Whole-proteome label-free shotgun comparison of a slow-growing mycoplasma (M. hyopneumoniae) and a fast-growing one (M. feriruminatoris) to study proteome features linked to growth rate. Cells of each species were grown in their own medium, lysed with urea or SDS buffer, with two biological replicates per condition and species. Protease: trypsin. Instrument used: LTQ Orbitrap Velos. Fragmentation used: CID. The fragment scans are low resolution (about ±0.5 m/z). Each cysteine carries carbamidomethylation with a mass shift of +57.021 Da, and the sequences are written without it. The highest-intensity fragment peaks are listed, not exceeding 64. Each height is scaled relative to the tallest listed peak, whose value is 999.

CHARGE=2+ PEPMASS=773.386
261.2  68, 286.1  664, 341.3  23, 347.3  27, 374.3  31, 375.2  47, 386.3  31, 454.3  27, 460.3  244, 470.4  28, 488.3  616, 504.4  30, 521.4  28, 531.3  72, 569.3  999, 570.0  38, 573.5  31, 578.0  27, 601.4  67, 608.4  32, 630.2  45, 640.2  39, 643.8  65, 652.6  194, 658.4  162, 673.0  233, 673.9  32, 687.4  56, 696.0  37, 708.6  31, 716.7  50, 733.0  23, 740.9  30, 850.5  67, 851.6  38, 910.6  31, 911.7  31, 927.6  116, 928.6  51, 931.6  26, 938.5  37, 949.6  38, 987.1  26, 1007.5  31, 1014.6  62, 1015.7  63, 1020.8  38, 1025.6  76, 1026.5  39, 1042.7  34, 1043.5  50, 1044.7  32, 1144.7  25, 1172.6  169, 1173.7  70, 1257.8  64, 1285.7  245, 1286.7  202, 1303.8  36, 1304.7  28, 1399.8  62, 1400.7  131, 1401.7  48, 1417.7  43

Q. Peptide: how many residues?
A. 12 residues long.

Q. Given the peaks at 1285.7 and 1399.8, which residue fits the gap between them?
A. Observed difference: 114.1. Matching residue: asparagine (N). Residue mass: 114.0.

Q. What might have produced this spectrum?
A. IENFDRYSFLNK - 99%

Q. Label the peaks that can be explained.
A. y2+ 261.2, y3+ 374.3, y6++ 386.3, y4+ 521.4, b5-H2O+ 601.4, y5+ 608.4, y10++ 652.6, y7+ 927.6, y7+ iso1 928.6, b7+ 938.5, b8-H2O+ 1007.5, y8+ 1042.7, b9+ 1172.6, b9+ iso1 1173.7, b10+ 1285.7, b10+ iso1 1286.7, y10+ 1303.8, y10+ iso1 1304.7, b11+ 1399.8

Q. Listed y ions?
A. y2, y3, y4, y5, y6, y7, y8 and y10.